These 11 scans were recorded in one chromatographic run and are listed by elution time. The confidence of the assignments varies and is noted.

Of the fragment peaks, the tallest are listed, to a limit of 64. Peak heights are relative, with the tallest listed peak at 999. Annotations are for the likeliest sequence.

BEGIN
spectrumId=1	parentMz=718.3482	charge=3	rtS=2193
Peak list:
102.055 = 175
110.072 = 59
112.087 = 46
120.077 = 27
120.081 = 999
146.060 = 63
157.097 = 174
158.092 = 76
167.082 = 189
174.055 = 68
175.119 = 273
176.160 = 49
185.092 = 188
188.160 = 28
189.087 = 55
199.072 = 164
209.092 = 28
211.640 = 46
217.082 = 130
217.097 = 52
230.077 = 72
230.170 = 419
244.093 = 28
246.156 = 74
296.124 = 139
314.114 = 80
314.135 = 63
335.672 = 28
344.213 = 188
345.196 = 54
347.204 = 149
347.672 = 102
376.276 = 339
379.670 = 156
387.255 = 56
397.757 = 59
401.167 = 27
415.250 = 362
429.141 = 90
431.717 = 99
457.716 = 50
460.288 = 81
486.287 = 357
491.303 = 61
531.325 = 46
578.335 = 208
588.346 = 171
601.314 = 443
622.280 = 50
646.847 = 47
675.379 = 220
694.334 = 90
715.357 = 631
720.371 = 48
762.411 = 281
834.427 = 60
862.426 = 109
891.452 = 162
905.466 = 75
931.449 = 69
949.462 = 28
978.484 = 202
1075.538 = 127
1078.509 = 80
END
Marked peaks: 175.12 = y1 +R, 246.16 = y2 +A, 347.20 = y3 +T, 460.29 = y4 +I, 531.33 = y5 +A, 588.35 = y6 +G, 675.38 = y7 +S, 762.41 = y8 +S, 891.45 = y9 +E, 978.48 = y10 +S, 1075.54 = y11 +P, 344.21 = b1 +[TMT6plex]-N, 415.25 = b2 +A, 486.29 = b3 +A, 601.31 = b4 +D, 715.36 = b5 +N, 862.43 = b6 +F, 949.46 = b7 +S, 1078.51 = b8 +E, 158.09 = y1-NH3, 931.45 = b7-H2O, 387.26 = a2, 834.43 = a6, 157.10 = internal PS-CO, 167.08 = internal PS-H2O, 185.09 = internal PS, 189.09 = internal SE-CO, 199.07 = internal SE-H2O, 217.08 = internal SE, 230.08 = internal DN, 296.12 = internal SEP-H2O, 314.14 = internal SEP, 401.17 = internal SEPS, 102.06 = E immonium, 112.09 = R-NH3 immonium, 120.08 = F immonium, 230.17 = whole tag
Possible sequences:
#1 [TMT6plex]-NAADNFSEPSESSGAITAR	confident

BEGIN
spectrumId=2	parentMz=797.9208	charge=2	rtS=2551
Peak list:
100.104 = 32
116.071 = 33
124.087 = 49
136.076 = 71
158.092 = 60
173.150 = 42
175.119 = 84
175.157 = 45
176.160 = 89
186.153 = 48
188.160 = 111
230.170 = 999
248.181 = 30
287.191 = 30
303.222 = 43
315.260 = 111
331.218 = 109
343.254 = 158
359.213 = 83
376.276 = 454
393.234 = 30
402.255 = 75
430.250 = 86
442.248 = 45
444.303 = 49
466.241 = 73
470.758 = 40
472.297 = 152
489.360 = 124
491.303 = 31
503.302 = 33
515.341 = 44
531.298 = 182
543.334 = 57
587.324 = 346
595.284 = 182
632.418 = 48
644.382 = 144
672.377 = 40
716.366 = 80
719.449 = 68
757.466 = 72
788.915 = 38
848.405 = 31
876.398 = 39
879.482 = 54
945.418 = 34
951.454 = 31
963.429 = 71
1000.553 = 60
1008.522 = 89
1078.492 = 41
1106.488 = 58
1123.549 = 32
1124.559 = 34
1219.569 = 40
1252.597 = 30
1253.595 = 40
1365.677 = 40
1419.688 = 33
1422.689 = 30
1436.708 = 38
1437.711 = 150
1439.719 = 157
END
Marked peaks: 175.12 = y1 +R, 466.24 = y4 +YAG, 595.28 = y5 +E, 951.45 = y8 +LQD, 331.22 = b1 +[TMT6plex]-T, 402.26 = b2 +A, 531.30 = b3 +E, 644.38 = b4 +L, 757.47 = b5 +L, 1000.55 = b7 +QD, 158.09 = y1-NH3, 303.22 = a1, 503.30 = a3, 788.92 = prec-H2O++, 136.08 = Y immonium, 230.17 = whole tag
Possible sequences:
#1 [TMT6plex]-TAELLQDEYAGR	fairly confident
Likely co-fragmented peptide: [TMT6plex]-LEDEC[Carbamidomethyl]TELK[TMT6plex], 2+, precursor 797.92. Ions: 376.28 = y1, 472.30 = b2, 489.36 = y2, 587.32 = b3, 716.37 = b4, 719.45 = y4, 876.40 = b5, 879.48 = y5, 1008.52 = y6, 1106.49 = b7, 1123.55 = y7, 1219.57 = b8, 1252.60 = y8

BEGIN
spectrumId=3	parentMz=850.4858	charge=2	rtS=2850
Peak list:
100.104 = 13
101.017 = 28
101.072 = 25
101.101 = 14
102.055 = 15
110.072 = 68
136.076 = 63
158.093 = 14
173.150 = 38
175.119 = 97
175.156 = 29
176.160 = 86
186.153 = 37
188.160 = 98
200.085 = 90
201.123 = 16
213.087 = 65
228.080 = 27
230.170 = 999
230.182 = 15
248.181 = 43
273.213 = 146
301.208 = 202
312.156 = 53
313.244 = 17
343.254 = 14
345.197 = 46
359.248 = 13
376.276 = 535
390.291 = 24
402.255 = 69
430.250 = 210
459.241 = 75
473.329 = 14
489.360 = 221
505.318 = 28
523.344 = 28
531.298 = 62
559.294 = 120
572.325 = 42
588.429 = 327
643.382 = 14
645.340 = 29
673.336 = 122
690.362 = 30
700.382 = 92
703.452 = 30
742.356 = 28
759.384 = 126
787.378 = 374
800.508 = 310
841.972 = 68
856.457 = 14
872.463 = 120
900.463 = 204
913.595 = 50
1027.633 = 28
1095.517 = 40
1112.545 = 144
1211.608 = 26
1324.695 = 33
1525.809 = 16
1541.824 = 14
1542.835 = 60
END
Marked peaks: 376.28 = y1 +K[TMT6plex], 489.36 = y2 +L, 588.43 = y3 +V, 703.45 = y4 +D, 800.51 = y5 +P, 913.60 = y6 +L, 1027.63 = y7 +N, 700.38 = y10++ +EEN, 301.21 = b1 +[TMT6plex]-A, 430.25 = b2 +E, 559.29 = b3 +E, 673.34 = b4 +N, 787.38 = b5 +N, 900.46 = b6 +L, 1112.55 = b8 +PD, 1211.61 = b9 +V, 1324.70 = b10 +L, 359.25 = y1-NH3, 505.32 = y7-H2O++, 1095.52 = b8-NH3, 273.21 = a1, 402.26 = a2, 531.30 = a3, 645.34 = a4, 759.38 = a5, 872.46 = a6, 841.97 = prec-NH3++, 213.09 = internal PD, 312.16 = internal PDV, 102.06 = E immonium, 230.17 = whole tag
Possible sequences:
#1 [TMT6plex]-AEENNLPDVLK[TMT6plex]	confident

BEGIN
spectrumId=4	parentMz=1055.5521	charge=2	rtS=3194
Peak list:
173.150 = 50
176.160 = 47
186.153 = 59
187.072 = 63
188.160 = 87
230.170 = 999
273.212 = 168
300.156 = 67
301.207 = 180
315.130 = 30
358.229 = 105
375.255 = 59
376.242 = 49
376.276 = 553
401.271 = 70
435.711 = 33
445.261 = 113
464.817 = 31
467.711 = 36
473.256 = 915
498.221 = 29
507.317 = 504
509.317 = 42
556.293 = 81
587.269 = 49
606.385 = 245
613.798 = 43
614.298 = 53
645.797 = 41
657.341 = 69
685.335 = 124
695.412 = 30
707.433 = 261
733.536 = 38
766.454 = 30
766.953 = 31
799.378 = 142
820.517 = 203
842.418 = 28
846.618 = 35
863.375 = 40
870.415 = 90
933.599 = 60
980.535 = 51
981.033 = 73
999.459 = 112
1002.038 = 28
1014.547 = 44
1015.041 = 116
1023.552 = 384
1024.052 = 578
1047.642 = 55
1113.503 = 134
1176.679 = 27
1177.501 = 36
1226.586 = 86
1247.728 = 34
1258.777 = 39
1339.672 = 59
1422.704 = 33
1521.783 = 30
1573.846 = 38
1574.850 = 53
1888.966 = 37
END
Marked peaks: 376.28 = y1 +K[TMT6plex], 507.32 = y2 +M, 606.39 = y3 +V, 707.43 = y4 +T, 820.52 = y5 +L, 933.60 = y6 +I, 1047.64 = y7 +N, 1176.68 = y8 +E, 1247.73 = y9 +A, 301.21 = b1 +[TMT6plex]-A, 358.23 = b2 +G, 473.26 = b3 +D, 863.38 = b6 +M[Oxidation]EN, 1177.50 = b9 +AEN, 1573.85 = y12-CH4SO, 556.29 = b4-CH4SO, 685.34 = b5-CH4SO, 799.38 = b6-CH4SO, 870.42 = b7-CH4SO, 999.46 = b8-CH4SO, 1113.50 = b9-CH4SO, 1226.59 = b10-CH4SO, 1339.67 = b11-CH4SO, 273.21 = a1, 445.26 = a3, 1023.55 = prec-CH4SO++, 315.13 = internal ENA, 230.17 = whole tag, 1024.05 = prec-CH4SO++ isotope, 1574.85 = y12-CH4SO isotope
Possible sequences:
#1 [TMT6plex]-AGDM[Oxidation]ENAENILTVMK[TMT6plex]	confident

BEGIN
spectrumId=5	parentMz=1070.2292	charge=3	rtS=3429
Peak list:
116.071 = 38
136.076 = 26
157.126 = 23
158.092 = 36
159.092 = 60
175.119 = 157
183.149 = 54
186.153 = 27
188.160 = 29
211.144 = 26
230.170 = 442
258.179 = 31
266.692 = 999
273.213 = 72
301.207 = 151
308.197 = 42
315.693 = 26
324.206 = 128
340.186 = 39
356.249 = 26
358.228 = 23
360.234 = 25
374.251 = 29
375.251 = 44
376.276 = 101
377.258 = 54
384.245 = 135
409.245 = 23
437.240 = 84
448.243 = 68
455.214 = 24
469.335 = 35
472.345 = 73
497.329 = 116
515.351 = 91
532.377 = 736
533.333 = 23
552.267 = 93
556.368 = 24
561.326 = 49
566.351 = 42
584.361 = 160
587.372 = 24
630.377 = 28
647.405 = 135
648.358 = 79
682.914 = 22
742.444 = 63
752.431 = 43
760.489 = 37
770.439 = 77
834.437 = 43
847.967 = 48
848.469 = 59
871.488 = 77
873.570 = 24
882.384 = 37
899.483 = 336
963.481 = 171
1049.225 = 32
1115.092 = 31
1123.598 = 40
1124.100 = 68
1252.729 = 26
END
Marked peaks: 175.12 = y1 +R, 532.38 = y2 +K[TMT6plex], 266.69 = y2++, 647.41 = y3 +D, 324.21 = y3++, 760.49 = y4 +I, 873.57 = y5 +I, 682.91 = y9++, 847.97 = y13++, 1123.60 = y18++, 301.21 = b1 +[TMT6plex]-A, 448.24 = b2 +M[Oxidation], 561.33 = b3 +L, 648.36 = b4 +S, 834.44 = b5 +W, 963.48 = b6 +E, 158.09 = y1-NH3, 515.35 = y2-NH3, 258.18 = y2-NH3++, 630.38 = y3-NH3, 315.69 = y3-NH3++, 1115.09 = y18-NH3++, 384.25 = b2-CH4SO, 497.33 = b3-CH4SO, 584.36 = b4-CH4SO, 770.44 = b5-CH4SO, 899.48 = b6-CH4SO, 273.21 = a1, 533.33 = a3, 183.15 = internal PL-CO, 211.14 = internal PL, 308.20 = internal PPL, 340.19 = internal PLE, 437.24 = internal EPPL, 455.21 = internal PLED, 552.27 = internal PPLED, 136.08 = Y immonium, 159.09 = W immonium, 230.17 = whole tag, 848.47 = y13++ isotope, 1124.10 = y18++ isotope
Possible sequences:
#1 [TMT6plex]-AM[Oxidation]LSWEPPLEDGGSEITNYIIDK[TMT6plex]R	confident

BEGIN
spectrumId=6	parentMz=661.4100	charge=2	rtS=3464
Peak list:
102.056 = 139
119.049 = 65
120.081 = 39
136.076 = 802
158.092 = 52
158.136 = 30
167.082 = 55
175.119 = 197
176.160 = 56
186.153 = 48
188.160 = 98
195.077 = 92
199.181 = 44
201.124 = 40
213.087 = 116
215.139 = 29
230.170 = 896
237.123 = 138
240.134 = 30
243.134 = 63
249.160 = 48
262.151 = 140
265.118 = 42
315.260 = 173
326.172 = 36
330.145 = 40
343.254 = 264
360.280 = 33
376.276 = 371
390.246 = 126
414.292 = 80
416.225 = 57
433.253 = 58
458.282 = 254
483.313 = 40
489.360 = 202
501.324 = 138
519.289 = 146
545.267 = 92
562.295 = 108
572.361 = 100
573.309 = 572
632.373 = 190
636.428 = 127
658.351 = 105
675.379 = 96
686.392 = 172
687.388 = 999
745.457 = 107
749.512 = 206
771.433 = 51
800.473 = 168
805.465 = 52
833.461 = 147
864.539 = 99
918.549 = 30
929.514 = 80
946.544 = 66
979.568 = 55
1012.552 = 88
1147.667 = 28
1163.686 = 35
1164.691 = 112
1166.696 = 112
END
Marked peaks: 376.28 = y1 +K[TMT6plex], 489.36 = y2 +L, 636.43 = y3 +F, 749.51 = y4 +L, 864.54 = y5 +D, 979.57 = y6 +D, 343.25 = b1 +[TMT6plex]-L, 458.28 = b2 +D, 573.31 = b3 +D, 686.39 = b4 +L, 833.46 = b5 +F, 946.54 = b6 +L, 315.26 = a1, 805.47 = a5, 918.55 = a6, 120.08 = F immonium, 230.17 = whole tag
Possible sequences:
#1 [TMT6plex]-LDDLFLK[TMT6plex]	confident

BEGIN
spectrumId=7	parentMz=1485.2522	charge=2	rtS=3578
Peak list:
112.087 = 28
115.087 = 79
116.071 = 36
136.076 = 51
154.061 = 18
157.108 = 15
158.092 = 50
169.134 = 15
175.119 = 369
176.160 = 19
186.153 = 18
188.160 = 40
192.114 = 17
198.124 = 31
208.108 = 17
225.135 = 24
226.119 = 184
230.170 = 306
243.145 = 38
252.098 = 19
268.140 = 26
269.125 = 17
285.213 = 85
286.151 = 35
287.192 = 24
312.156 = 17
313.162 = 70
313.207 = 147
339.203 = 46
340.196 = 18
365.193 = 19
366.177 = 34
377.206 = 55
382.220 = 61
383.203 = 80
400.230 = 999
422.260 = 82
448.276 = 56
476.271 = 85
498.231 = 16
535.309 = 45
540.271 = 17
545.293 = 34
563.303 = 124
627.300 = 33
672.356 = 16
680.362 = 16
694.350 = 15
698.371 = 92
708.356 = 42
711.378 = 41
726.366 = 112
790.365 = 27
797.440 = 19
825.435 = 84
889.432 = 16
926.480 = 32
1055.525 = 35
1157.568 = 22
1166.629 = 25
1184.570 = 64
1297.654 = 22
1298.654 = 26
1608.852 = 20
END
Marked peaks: 175.12 = y1 +R, 400.23 = y3 +PQ, 711.38 = y6 +PVD, 1157.57 = y10, 1608.85 = y14, 377.21 = b1 +[TMT6plex]-M[Oxidation], 540.27 = b2 +Y, 627.30 = b3 +S, 790.37 = b4 +Y, 889.43 = b5 +V, 157.11 = y1-H2O, 158.09 = y1-NH3, 286.15 = y2-NH3, 382.22 = y3-H2O, 383.20 = y3-NH3, 498.23 = y4-NH3, 694.35 = y6-NH3, 476.27 = b2-CH4SO, 563.30 = b3-CH4SO, 726.37 = b4-CH4SO, 825.44 = b5-CH4SO, 926.48 = b6-CH4SO, 1055.53 = b7-CH4SO, 1184.57 = b8-CH4SO, 1297.65 = b9-CH4SO, 198.12 = internal PQ-CO, 226.12 = internal PQ, 312.16 = internal PVD, 339.20 = internal LPQ, 112.09 = R-NH3 immonium, 136.08 = Y immonium, 230.17 = whole tag, 1298.65 = b9-CH4SO isotope
Possible sequences:
#1 [TMT6plex]-M[Oxidation]YSYVTEELPQLINANFPVDPQR	fairly confident

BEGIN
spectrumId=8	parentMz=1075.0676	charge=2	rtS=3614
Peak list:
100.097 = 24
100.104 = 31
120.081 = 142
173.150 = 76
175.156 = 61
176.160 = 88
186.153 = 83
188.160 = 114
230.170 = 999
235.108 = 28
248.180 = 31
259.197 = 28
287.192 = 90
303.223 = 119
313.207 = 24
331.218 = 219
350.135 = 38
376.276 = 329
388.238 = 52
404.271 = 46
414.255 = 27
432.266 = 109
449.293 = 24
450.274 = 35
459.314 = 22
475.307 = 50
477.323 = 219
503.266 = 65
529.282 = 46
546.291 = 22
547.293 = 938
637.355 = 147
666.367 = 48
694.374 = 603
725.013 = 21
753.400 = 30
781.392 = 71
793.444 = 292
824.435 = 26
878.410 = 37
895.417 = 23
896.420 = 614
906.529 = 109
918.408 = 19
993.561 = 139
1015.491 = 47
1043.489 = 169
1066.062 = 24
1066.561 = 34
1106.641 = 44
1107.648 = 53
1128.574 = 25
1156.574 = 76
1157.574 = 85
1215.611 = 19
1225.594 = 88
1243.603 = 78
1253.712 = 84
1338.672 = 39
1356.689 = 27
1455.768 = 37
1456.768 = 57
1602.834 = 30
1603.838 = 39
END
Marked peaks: 376.28 = y1 +K[TMT6plex], 477.32 = y2 +T, 637.36 = y3 +C[Carbamidomethyl], 793.44 = y5 +VG, 906.53 = y6 +I, 993.56 = y7 +S, 1106.64 = y8 +L, 1253.71 = y9 +F, 1602.83 = y12 +FSD, 331.22 = b1 +[TMT6plex]-T, 432.27 = b2 +T, 547.29 = b3 +D, 781.39 = b5 +FS, 896.42 = b6 +D, 1043.49 = b7 +F, 1156.57 = b8 +L, 1243.60 = b9 +S, 1356.69 = b10 +I, 1455.77 = b11 +V, 459.31 = y2-H2O, 414.26 = b2-H2O, 529.28 = b3-H2O, 878.41 = b6-H2O, 1225.59 = b9-H2O, 1338.67 = b10-H2O, 303.22 = a1, 404.27 = a2, 753.40 = a5, 1015.49 = a7, 1128.57 = a8, 1215.61 = a9, 1066.06 = prec-H2O++, 1066.56 = prec-NH3++, 235.11 = internal FS, 350.14 = internal DFS, 120.08 = F immonium, 230.17 = whole tag, 1107.65 = y8 isotope, 1157.57 = b8 isotope, 1456.77 = b11 isotope, 1603.84 = y12 isotope
Possible sequences:
#1 [TMT6plex]-TTDFSDFLSIVGC[Carbamidomethyl]TK[TMT6plex]	confident

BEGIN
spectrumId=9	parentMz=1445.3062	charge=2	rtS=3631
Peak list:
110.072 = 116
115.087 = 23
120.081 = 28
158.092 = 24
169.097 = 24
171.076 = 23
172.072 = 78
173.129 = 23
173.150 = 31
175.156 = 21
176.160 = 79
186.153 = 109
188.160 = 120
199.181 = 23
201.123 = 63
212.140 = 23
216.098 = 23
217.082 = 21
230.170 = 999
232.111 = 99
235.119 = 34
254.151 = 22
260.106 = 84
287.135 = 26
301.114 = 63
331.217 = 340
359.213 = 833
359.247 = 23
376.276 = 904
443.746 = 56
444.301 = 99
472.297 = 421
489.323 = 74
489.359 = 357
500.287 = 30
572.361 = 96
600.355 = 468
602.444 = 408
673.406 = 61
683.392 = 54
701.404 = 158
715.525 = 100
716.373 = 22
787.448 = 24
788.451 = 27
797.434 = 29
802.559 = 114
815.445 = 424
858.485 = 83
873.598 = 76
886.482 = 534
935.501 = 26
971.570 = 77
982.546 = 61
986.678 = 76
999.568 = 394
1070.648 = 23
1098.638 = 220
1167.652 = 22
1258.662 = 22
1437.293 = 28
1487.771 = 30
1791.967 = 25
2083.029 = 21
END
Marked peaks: 376.28 = y1 +K[TMT6plex], 489.36 = y2 +I, 602.44 = y3 +L, 715.53 = y4 +I, 802.56 = y5 +S, 873.60 = y6 +A, 986.68 = y7 +L, 1791.97 = y14, 359.21 = b1 +[TMT6plex]-E, 472.30 = b2 +L, 600.36 = b3 +Q, 701.40 = b4 +T, 815.45 = b5 +N, 886.48 = b6 +A, 999.57 = b7 +L, 1098.64 = b8 +V, 1258.66 = b9 +C[Carbamidomethyl], 359.25 = y1-NH3, 683.39 = b4-H2O, 797.43 = b5-H2O, 982.55 = b7-NH3, 331.22 = a1, 444.30 = a2, 572.36 = a3, 673.41 = a4, 787.45 = a5, 858.49 = a6, 971.57 = a7, 173.13 = internal SI-CO, 201.12 = internal SI, 216.10 = internal TN, 217.08 = internal TD, 232.11 = internal VC[Carbamidomethyl]-CO, 260.11 = internal VC[Carbamidomethyl], 287.14 = internal TNA, 230.17 = whole tag
Possible sequences:
#1 [TMT6plex]-ELQTNALVC[Carbamidomethyl]VENSTDLASILIK[TMT6plex]	confident

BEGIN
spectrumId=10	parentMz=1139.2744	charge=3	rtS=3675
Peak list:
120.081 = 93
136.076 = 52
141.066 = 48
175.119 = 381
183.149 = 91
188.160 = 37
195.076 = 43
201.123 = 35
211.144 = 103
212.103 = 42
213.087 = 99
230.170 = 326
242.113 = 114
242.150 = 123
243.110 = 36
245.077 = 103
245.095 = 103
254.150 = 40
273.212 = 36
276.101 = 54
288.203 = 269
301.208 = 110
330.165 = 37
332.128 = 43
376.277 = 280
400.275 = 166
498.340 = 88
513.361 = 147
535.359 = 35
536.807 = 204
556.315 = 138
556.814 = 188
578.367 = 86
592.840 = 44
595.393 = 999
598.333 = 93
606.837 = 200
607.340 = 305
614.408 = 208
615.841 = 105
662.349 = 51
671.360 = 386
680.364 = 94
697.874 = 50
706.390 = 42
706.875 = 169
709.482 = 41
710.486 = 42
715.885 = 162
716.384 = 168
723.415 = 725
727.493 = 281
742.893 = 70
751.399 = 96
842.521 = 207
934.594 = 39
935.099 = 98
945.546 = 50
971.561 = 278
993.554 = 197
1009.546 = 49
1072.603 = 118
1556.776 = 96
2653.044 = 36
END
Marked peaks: 175.12 = y1 +R, 288.20 = y2 +L, 498.34 = y4 +PI, 595.39 = y5 +P, 301.21 = b1 +[TMT6plex]-A, 400.28 = b2 +V, 513.36 = b3 +L, 614.41 = b4 +T, 727.49 = b5 +I, 842.52 = b6 +D, 971.56 = b7 +E, 1072.60 = b8 +T, 578.37 = y5-NH3, 993.55 = y9-CH4SO, 709.48 = b5-H2O, 273.21 = a1, 242.15 = internal AAV, 330.17 = internal TID, 332.13 = internal PM[Oxidation]S, 230.17 = whole tag
Possible sequences:
#1 [TMT6plex]-AVLTIDETGTEAAAVTVLQM[Oxidation]VPM[Oxidation]SMPPILR	tentative
#2 [TMT6plex]-AVLTIDETGTEAAAVTVLQM[Oxidation]VPMSM[Oxidation]PPILR	doubtful
#3 [TMT6plex]-AVLTIDETGTEAAAVTVLQMVPM[Oxidation]SM[Oxidation]PPILR	doubtful
The site of the modification is ambiguous.

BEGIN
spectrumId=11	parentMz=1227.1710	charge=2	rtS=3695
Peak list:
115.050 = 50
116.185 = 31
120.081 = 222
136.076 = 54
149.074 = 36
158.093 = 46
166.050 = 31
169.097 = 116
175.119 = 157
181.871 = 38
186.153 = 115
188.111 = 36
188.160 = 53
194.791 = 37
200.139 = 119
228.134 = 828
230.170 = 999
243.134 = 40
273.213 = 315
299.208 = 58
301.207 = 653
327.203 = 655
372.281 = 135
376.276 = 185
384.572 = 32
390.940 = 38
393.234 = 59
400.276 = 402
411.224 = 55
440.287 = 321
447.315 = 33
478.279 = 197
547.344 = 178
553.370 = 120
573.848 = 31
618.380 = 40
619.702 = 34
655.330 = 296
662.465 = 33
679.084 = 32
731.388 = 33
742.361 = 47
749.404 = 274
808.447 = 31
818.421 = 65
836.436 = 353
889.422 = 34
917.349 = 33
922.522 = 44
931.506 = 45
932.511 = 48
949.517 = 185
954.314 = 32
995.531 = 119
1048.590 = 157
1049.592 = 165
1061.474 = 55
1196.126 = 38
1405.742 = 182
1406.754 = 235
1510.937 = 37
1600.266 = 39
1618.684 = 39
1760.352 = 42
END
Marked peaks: 175.12 = y1 +R, 478.28 = y4 +GVF, 995.53 = y9, 1405.74 = y13, 301.21 = b1 +[TMT6plex]-A, 400.28 = b2 +V, 547.34 = b3 +F, 749.40 = b5 +SD, 836.44 = b6 +S, 949.52 = b7 +L, 1048.59 = b8 +V, 158.09 = y1-NH3, 731.39 = b5-H2O, 818.42 = b6-H2O, 931.51 = b7-H2O, 273.21 = a1, 372.28 = a2, 169.10 = internal PA, 243.13 = internal LE, 411.22 = internal PALE, 120.08 = F immonium, 230.17 = whole tag, 932.51 = b7-H2O isotope, 1049.59 = b8 isotope, 1406.75 = y13 isotope
Possible sequences:
#1 [TMT6plex]-AVFSDSLVPALEAFGLEGVFR	confident

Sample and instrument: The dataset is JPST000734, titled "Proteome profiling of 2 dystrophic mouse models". Sample species: Mus musculus. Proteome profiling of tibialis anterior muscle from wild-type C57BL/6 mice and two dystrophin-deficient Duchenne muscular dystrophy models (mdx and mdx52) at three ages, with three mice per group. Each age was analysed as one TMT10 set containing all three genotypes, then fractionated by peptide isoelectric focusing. Experimental condition: strain: C57BL/6 background; material: tibialis anterior muscle; health: mixed: healthy and Duchenne muscular dystrophy models; time: 16 weeks of age; multiplexed genotypes: wild type, mdx, mdx52 (3 mice each); fraction: IEF fraction 24. Digestion protease: trypsin. How were the spectra acquired? On Q Exactive, using HCD.